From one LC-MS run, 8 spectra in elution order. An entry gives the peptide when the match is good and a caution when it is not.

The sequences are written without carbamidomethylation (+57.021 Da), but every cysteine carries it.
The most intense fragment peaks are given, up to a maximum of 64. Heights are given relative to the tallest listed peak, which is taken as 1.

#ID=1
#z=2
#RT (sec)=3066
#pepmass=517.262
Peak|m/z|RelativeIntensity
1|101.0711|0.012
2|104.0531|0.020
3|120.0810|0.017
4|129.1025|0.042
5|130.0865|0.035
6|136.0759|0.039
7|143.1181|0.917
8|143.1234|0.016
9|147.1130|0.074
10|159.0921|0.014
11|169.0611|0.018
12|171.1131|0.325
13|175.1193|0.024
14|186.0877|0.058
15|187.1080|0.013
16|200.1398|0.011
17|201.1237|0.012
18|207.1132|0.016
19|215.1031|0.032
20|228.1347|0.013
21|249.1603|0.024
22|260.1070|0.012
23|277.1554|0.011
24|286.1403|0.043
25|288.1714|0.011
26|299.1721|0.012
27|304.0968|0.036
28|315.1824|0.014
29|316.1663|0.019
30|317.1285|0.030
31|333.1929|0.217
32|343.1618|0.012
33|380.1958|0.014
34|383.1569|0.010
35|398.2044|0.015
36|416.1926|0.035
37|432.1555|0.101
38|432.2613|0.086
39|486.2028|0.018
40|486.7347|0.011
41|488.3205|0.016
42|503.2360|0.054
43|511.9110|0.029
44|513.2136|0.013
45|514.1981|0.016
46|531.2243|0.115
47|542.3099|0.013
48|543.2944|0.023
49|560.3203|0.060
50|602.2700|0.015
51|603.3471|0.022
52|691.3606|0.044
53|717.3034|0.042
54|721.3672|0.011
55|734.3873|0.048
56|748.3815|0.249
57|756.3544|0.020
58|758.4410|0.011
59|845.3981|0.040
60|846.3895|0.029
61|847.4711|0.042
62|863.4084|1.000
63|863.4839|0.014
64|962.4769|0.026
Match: AVDGMQVWK, probability 0.99
PTMs: none; Calculated monoisotopic mass: 1032.5063 Da; Bonds covered: 8 of 8; Protein match: Prenylcysteine oxidase 1 (Pcyox1, G3HXK8)
Ions assigned: y1 = 147.11 | y2 = 333.19 | y3 = 432.26 | y4 = 560.32 | y5 = 691.36 | y6 = 748.38 | y7 = 863.41 | y8 = 962.48 | b2 = 171.11 | b3 = 286.14 | b4 = 343.16 | y1-H2O = 129.10 | y1-NH3 = 130.09 | y2-H2O = 315.18 | y2-NH3 = 316.17 | y4-H2O = 542.31 | y4-NH3 = 543.29 | y7-H2O = 845.40 | y7-NH3 = 846.39 | a2 = 143.12 | internal VD-CO = 187.11 | internal QV-CO = 200.14 | internal VD = 215.10 | internal QV = 228.13 | internal MQ = 260.11 | internal DGM = 304.10 | internal GMQ = 317.13 | internal DGMQ = 432.16 | imm. Q = 101.07 | imm. M = 104.05 | imm. W = 159.09
Looks chimeric with: GQIMDTVIR/2 at m/z 516.78, with y1 = 175.12 | b2 = 186.09 | b3 = 299.17 | y4 = 488.32 | y5 = 603.35 | y6 = 734.39 | y7 = 847.47

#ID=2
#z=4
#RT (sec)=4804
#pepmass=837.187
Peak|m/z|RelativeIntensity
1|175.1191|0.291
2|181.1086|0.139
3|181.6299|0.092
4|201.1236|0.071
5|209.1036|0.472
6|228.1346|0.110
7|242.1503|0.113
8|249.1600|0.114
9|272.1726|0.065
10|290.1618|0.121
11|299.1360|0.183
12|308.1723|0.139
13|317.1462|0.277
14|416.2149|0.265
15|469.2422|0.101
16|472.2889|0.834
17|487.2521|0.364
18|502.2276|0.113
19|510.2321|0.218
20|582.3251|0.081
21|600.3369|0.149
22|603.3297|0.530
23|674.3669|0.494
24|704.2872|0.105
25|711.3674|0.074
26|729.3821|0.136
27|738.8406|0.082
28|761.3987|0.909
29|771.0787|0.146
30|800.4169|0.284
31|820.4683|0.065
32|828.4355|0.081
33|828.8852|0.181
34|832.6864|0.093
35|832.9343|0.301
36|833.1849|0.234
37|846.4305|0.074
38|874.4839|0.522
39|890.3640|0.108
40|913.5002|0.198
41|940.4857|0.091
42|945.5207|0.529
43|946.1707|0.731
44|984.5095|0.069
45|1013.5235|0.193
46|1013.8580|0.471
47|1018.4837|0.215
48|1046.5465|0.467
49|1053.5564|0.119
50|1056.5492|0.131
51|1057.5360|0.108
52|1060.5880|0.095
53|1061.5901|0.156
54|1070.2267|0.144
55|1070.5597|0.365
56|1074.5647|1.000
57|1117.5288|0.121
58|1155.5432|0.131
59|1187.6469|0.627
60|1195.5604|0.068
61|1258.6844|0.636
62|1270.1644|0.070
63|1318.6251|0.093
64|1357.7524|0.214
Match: HAVSDPSILDSLDLNENEREVLINNINRR, probability 0.90
PTMs: none; Calculated monoisotopic mass: 3344.7073 Da; Bonds covered: 8 of 28; Protein match: Eukaryotic translation initiation factor 2 subunit 1 (Eif2s1, G3H1M4)
Ions assigned: y1 = 175.12 | y19+++ = 771.08 | y21++ = 1270.16 | y24+++ = 946.17 | y25+++ = 984.51 | y26+++ = 1013.52 | y27+++ = 1046.55 | y28+++ = 1070.23 | b2 = 209.10 | b3 = 308.17 | b5 = 510.23 | b3-H2O = 290.16 | a2 = 181.11 | precursor-H2O++++ = 832.69 | precursor-NH3++++ = 832.93 | precursor-NH3++++ 13C = 833.18 | y26+++ 13C = 1013.86 | y28+++ 13C = 1070.56
Looks chimeric with: STQVAIEALSAMPTVR/2 at m/z 837.45, with b3 = 317.15 | b4 = 416.21 | y4 = 472.29 | b5 = 487.25 | b6 = 600.34 | y5 = 603.33 | y6 = 674.37 | b7 = 729.38 | y7 = 761.40 | b8 = 800.42 | y8 = 874.48 | b9 = 913.50 | y9 = 945.52 | y10 = 1074.56 | y11 = 1187.65 | y12 = 1258.68 | y13 = 1357.75

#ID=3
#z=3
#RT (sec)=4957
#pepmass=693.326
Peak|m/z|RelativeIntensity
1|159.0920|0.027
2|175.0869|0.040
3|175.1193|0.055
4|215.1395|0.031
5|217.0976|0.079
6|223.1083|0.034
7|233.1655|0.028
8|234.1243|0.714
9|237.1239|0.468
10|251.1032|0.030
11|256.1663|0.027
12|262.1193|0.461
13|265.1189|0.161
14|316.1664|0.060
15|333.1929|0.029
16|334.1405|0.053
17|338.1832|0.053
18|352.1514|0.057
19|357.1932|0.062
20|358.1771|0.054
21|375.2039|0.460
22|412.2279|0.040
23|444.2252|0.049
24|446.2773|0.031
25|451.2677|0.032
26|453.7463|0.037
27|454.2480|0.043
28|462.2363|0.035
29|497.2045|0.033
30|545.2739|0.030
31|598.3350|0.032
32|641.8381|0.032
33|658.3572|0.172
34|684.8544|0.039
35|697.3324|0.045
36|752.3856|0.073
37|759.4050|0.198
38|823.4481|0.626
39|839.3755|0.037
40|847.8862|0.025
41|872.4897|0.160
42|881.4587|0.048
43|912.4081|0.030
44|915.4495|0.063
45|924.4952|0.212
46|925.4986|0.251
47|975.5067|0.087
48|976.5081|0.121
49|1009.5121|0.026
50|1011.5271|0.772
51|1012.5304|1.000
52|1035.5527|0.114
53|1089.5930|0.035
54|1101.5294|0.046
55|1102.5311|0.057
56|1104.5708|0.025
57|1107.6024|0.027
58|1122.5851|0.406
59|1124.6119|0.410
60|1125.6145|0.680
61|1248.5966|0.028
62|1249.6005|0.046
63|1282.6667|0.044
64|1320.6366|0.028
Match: AALEQDMAFWYGPHWQK, probability 0.90
PTMs: none; Calculated monoisotopic mass: 2076.9516 Da; Bonds covered: 5 of 16
Ions assigned: y6 = 752.39 | y7 = 915.45 | y8 = 1101.53 | y9 = 1248.60 | b3 = 256.17 | y3-NH3 = 444.23 | imm. W = 159.09 | y8 13C = 1102.53
Looks chimeric with: NFLSTPQFLYR/2 at m/z 693.37, with y1 = 175.12 | b2 = 262.12 | y2 = 338.18 | b3 = 375.20 | y3 = 451.27 | b4 = 462.24 | y4 = 598.34 | y6 = 823.45 | y7 = 924.50 | y8 = 1011.53 | y9 = 1124.61

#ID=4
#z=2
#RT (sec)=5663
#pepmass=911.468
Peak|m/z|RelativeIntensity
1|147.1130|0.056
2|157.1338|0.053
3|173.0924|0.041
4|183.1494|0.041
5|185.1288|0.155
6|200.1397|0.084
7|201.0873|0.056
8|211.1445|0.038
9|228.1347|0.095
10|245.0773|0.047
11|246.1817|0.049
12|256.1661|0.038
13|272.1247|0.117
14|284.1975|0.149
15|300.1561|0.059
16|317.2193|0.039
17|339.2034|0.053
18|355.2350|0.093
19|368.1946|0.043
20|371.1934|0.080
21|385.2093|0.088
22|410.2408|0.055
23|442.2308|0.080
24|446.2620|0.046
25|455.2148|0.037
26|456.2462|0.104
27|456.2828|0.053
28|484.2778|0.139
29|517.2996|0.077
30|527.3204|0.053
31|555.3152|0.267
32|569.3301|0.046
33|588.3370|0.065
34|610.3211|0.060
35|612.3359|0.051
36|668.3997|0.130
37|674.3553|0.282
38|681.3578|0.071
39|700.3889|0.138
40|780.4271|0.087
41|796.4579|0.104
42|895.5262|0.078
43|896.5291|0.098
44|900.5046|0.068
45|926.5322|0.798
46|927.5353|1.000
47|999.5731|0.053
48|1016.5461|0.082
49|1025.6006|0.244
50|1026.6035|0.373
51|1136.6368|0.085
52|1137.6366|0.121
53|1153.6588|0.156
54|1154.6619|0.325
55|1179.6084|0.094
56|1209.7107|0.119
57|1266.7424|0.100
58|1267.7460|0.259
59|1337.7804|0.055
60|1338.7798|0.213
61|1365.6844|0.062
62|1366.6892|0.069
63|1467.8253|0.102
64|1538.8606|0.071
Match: NLSAAWYTQIPGMEIK, probability 0.90
PTMs: none; Calculated monoisotopic mass: 1820.9131 Da; Bonds covered: 6 of 15
Ions assigned: y1 = 147.11 | y6 = 674.36 | y9 = 1016.55 | y10 = 1179.61 | y11 = 1365.68 | b2 = 228.13 | b4-H2O = 368.19 | a2 = 200.14 | y11 13C = 1366.69
Looks chimeric with: ALVAEALQVPQLAAEAVK/2 at m/z 911.03, with b2 = 185.13 | y2 = 246.18 | b3 = 284.20 | y3 = 317.22 | b4 = 355.24 | y4 = 446.26 | b5 = 484.28 | y5 = 517.30 | b6 = 555.32 | y6 = 588.34 | b7 = 668.40 | b8 = 796.46 | b9 = 895.53 | y9 = 926.53 | y10 = 1025.60 | y11 = 1153.66 | y12 = 1266.74 | y13 = 1337.78

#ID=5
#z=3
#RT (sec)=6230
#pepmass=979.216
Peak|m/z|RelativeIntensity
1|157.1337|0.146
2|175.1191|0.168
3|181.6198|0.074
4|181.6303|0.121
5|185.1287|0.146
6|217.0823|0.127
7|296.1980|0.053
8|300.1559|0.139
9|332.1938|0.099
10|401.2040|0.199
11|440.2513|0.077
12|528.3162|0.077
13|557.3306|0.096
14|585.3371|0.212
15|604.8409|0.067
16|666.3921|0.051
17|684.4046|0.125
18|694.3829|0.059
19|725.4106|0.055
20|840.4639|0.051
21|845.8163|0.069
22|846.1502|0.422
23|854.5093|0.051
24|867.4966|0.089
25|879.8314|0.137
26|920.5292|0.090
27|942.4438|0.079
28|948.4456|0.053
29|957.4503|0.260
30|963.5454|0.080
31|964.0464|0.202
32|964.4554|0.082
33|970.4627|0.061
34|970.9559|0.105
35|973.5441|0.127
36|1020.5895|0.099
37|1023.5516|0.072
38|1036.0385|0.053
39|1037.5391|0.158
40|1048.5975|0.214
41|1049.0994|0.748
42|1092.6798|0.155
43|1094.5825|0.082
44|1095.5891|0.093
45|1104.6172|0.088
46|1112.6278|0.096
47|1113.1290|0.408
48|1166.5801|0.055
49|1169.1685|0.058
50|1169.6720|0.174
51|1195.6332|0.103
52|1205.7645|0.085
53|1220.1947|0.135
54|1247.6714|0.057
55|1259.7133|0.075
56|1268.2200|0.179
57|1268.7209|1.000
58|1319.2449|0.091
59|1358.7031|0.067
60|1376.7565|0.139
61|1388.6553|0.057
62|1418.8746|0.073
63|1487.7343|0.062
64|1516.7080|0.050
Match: ALDTPTLQGLSFTARPGELLAVVGPVGAGK, probability 0.90
PTMs: none; Calculated monoisotopic mass: 2934.6179 Da; Bonds covered: 12 of 29
Ions assigned: y4 = 332.19 | y6 = 528.32 | y7 = 585.34 | y8 = 684.40 | y10 = 854.51 | y20++ = 963.55 | y22++ = 1048.60 | y23++ = 1112.63 | y24++ = 1169.17 | y26++ = 1268.22 | b2 = 185.13 | b3 = 300.16 | b4 = 401.20 | y26-NH3++ = 1259.71 | b7-H2O = 694.38 | a2 = 157.13 | precursor-NH3+++ = 973.54 | internal PTLQ = 440.25
Looks chimeric with: IPSLLNTQPMLQLEYTATDLHPEALK/3 at m/z 979.52, with y5 = 557.33 | b8 = 867.50 | y9 = 1023.55 | y10 = 1094.58 | b10 = 1095.59 | y11 = 1195.63 | y12 = 1358.70 | y13 = 1487.73

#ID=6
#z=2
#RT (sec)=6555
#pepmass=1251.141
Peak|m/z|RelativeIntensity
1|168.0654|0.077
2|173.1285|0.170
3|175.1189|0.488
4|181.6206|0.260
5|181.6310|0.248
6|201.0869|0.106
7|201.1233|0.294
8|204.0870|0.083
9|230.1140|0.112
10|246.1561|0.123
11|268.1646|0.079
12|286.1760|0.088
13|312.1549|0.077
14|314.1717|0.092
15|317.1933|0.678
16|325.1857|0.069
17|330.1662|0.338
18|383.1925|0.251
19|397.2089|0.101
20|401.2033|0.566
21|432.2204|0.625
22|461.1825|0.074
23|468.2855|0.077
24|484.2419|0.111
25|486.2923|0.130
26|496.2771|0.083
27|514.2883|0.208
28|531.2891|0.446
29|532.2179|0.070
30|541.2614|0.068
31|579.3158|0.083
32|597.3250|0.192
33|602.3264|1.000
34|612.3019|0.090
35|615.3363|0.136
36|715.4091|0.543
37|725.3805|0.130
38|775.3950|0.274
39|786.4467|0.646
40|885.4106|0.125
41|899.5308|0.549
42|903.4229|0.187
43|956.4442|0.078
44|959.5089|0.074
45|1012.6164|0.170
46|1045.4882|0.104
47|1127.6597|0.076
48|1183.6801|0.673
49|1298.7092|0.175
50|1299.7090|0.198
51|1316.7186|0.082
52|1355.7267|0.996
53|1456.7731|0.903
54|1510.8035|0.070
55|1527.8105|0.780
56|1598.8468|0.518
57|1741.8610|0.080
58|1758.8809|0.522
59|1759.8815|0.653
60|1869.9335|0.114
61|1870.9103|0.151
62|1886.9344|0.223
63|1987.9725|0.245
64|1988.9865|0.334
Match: SLEALTQCAATGDGNILALAVDAAR, probability 0.99
PTMs: only the fixed ones; Calculated monoisotopic mass: 2500.2592 Da; Bonds covered: 22 of 24
Ions assigned: y1 = 175.12 | y2 = 246.16 | y3 = 317.19 | y4 = 432.22 | y5 = 531.29 | y6 = 602.33 | y7 = 715.41 | y8 = 786.45 | y9 = 899.53 | y10 = 1012.62 | y12 = 1183.68 | y13 = 1298.71 | y14 = 1355.73 | y15 = 1456.77 | y16 = 1527.81 | y17 = 1598.85 | y18 = 1758.88 | y19 = 1886.93 | y20 = 1987.97 | b2 = 201.12 | b3 = 330.17 | b4 = 401.20 | b5 = 514.29 | b6 = 615.34 | b8 = 903.42 | y18-NH3 = 1741.86 | b3-H2O = 312.15 | b4-H2O = 383.19 | b5-H2O = 496.28 | b6-H2O = 597.33 | b7-H2O = 725.38 | b8-H2O = 885.41 | b9-H2O = 956.44 | a2 = 173.13 | a5 = 486.29 | internal EA = 201.09 | internal TQ = 230.11 | internal ALT-H2O = 268.16 | internal ALT = 286.18 | internal LEA = 314.17 | internal TQCA = 461.18 | y13 13C = 1299.71 | y18 13C = 1759.88 | y20 13C = 1988.99

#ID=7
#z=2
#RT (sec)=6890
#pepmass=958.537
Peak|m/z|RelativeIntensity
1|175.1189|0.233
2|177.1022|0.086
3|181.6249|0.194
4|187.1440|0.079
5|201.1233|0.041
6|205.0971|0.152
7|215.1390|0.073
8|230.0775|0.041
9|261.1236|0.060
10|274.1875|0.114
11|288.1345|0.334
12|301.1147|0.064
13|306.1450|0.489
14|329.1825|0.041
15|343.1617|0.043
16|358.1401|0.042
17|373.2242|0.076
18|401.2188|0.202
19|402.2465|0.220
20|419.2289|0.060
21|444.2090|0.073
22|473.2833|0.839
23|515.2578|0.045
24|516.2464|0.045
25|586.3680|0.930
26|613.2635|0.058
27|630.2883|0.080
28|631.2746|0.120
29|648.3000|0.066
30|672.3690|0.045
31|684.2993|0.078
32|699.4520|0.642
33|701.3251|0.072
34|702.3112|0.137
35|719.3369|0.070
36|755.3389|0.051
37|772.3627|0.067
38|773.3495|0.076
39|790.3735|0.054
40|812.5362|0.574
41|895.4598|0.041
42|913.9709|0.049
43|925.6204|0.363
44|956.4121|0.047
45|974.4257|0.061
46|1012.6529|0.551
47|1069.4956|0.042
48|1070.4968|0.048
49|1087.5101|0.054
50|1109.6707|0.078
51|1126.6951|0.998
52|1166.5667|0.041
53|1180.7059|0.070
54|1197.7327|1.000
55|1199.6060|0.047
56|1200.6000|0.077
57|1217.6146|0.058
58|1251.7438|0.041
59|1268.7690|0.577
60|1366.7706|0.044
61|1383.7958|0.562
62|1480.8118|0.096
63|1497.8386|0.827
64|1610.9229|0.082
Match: GFTLNDAANSLLIIAQVR, probability 0.99
PTMs: none; Calculated monoisotopic mass: 1915.0527 Da; Bonds covered: 16 of 17; Protein match: Leucine-rich PPR motif-containing protein, mitochondrial (Lrpprc, G3GV47)
Ions assigned: y1 = 175.12 | y2 = 274.19 | y3 = 402.25 | y4 = 473.28 | y5 = 586.37 | y6 = 699.45 | y7 = 812.54 | y8 = 925.62 | y9 = 1012.65 | y10 = 1126.70 | y11 = 1197.73 | y12 = 1268.77 | y13 = 1383.80 | y14 = 1497.84 | y15 = 1610.92 | b2 = 205.10 | b3 = 306.15 | b4 = 419.23 | b6 = 648.30 | b7 = 719.34 | b8 = 790.37 | b12 = 1217.61 | y10-NH3 = 1109.67 | y11-NH3 = 1180.71 | y12-NH3 = 1251.74 | y13-NH3 = 1366.77 | y14-NH3 = 1480.81 | b3-H2O = 288.13 | b4-H2O = 401.22 | b5-H2O = 515.26 | b5-NH3 = 516.25 | b6-H2O = 630.29 | b6-NH3 = 631.27 | b7-H2O = 701.33 | b7-NH3 = 702.31 | b8-H2O = 772.36 | b8-NH3 = 773.35 | b10-NH3 = 974.43 | b11-NH3 = 1087.51 | b12-H2O = 1199.61 | b12-NH3 = 1200.60 | a2 = 177.10 | internal TL-CO = 187.14 | internal SL = 201.12 | internal TL = 215.14 | internal ND = 230.08 | internal NDA = 301.11 | internal TLN = 329.18 | internal LND = 343.16 | internal TLND = 444.21

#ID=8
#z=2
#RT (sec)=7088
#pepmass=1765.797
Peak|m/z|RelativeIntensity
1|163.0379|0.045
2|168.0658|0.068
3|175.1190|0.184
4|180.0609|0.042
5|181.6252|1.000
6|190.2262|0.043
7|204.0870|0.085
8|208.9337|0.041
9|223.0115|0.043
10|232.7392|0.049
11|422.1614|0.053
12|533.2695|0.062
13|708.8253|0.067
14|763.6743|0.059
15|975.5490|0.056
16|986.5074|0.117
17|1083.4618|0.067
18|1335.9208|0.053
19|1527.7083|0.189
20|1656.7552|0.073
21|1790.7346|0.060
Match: DGYVQVEEYIADLYSEEPGEEEPAWVQTER, probability 0.60
Ions assigned: y1 = 175.12 | y4 = 533.27 | y8 = 986.51 | y13 = 1527.71 | y14 = 1656.76 | b9 = 1083.46

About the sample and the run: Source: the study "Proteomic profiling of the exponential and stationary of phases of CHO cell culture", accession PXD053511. Origin (species): Cricetulus griseus. The sample: strain: CHO-K1GS (non-antibody producing); material: cell pellet; medium: CD FortiCHO with 4 mM L-glutamine; treatment: cycloheximide before harvest; dose: 100 µg/ml for 5 min; time: 96 h (exponential phase). Proteolysis: trypsin. Setup: Orbitrap Eclipse, HCD.